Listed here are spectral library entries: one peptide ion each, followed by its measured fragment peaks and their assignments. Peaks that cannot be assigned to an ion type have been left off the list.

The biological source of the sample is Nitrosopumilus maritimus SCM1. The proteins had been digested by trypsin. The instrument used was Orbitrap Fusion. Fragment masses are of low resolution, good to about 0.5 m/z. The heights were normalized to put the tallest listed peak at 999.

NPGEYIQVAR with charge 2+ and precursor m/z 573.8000
136.08 ... 150 imm. Y
175.09 ... 229 y1
184.14 ... 136 a2
212.15 ... 184 b2
229.11 ... 405 y2-NH3
246.21 ... 148 y2
252.12 ... 163 b3-NH3
345.21 ... 253 y3
398.18 ... 162 b4
473.30 ... 490 y4
516.82 ... 590 y9^2+
564.84 ... 215 precursor-H2O^2+
586.45 ... 586 y5
674.42 ... 999 b6
675.46 ... 164 b6 13C
749.46 ... 618 y6
750.53 ... 358 y6 13C
878.52 ... 406 y7
879.52 ... 257 y7 13C
935.52 ... 561 y8
936.52 ... 220 y8 13C
Reliability: high